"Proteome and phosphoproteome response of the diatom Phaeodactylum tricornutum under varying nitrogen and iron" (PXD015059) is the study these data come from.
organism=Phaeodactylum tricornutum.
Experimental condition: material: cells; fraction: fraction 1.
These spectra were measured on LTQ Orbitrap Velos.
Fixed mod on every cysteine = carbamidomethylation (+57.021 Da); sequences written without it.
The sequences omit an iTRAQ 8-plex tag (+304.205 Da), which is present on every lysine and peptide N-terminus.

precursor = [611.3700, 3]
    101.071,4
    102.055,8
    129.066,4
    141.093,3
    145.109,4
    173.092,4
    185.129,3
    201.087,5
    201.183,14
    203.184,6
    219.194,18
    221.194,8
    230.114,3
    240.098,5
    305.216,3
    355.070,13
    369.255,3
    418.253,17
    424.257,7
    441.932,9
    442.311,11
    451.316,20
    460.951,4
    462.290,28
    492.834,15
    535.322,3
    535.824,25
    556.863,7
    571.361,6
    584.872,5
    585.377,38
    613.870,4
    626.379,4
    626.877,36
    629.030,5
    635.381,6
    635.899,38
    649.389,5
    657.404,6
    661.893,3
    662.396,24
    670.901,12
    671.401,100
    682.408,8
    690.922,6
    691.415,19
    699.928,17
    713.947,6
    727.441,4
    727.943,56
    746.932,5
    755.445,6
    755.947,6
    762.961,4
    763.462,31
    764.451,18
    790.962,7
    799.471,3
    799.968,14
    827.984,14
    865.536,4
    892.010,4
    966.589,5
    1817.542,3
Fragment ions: {"y1 +K": 451.316, "y2(2+) +K": 442.311, "y3(2+) +T": 492.834, "y4(2+) +Q": 556.863, "y5(2+) +G": 585.377, "y6(2+) +T": 635.899, "y7(2+) +Q": 699.928, "y7-18(2+)": 690.922, "imm Q": 101.071, "imm E": 102.055, "intact tag": 305.216}
Best hit: EQTGQTKK
Certainty: 99%
Mods: only the fixed ones
Molecular formula: C58[13C]21H138N21[15N]3O24
Error: -2.7 ppm
Bonds covered: 7 of 7
Neutral mass: 1831.088 Da
Stretches of unproven order: none